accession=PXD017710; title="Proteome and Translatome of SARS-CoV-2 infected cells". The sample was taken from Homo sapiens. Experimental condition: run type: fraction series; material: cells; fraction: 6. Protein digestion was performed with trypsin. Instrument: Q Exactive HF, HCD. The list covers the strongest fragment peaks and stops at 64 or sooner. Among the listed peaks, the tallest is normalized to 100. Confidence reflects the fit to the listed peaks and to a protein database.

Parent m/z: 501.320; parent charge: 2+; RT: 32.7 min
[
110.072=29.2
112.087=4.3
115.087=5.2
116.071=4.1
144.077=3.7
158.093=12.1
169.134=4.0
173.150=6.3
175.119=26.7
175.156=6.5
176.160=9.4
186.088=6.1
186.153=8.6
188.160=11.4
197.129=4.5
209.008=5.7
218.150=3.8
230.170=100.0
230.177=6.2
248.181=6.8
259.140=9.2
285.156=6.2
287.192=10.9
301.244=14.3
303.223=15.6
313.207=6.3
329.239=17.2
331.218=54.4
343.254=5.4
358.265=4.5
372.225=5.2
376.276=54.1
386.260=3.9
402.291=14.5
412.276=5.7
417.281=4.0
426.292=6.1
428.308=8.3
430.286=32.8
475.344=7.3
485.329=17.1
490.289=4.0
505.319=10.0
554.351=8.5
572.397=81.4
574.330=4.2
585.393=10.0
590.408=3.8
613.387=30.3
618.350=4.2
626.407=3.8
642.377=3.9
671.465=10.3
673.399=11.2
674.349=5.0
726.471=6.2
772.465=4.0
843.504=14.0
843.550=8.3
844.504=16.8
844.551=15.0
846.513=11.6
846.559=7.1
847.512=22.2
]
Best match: (+229.16)-VVGQLTR
Confidence: 99%
Formula: C41[13C]4H81N12[15N]O12
Calculated monoisotopic mass: 1000.6232 Da
Backbone bonds with an ion: 6 of 6
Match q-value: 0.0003
Source protein: PRKC apoptosis WT1 regulator protein (PAWR, Q96IZ0)
Measured neutral mass: 1000.625 Da
Peak annotations: [(175.12, "y1"), (574.33, "y5"), (673.40, "y6"), (329.24, "b1"), (428.31, "b2"), (485.33, "b3"), (613.39, "b4"), (726.47, "b5"), (158.09, "y1-NH3"), (259.14, "y2-NH3"), (372.23, "y3-NH3"), (301.24, "a1"), (585.39, "a4"), (112.09, "imm. R-NH3"), (230.17, "whole tag")]